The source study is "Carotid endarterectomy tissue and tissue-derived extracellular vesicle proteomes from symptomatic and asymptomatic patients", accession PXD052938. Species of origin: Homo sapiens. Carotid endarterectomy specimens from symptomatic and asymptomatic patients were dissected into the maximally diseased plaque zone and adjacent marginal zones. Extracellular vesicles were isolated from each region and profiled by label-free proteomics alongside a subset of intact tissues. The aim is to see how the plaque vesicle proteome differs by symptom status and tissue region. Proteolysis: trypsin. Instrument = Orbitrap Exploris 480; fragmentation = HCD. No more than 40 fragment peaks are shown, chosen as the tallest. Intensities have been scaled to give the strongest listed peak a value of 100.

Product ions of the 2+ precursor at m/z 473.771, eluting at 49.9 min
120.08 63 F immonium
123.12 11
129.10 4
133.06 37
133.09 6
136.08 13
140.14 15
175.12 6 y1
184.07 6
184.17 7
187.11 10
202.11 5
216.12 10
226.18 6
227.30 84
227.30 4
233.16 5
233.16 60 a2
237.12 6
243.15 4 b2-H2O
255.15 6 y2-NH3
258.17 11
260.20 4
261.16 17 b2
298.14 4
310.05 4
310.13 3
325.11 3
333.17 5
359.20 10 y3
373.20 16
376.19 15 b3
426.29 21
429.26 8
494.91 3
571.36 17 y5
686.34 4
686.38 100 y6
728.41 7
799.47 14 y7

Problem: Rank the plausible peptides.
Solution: FLN[Deamidated]VLSPR
Confidence: 99%

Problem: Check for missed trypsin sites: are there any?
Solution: No missed cleavages.

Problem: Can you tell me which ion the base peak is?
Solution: The ion y6 gives the peak at m/z 686.38; it corresponds to the last 6 residues (NVLSPR), charge 1+.

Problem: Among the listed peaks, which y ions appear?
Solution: y1, y3, y5, y6 and y7.

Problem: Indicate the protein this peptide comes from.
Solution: Insulin-like growth factor-binding protein 3 (IGFBP3, P17936), residues 226 to 233.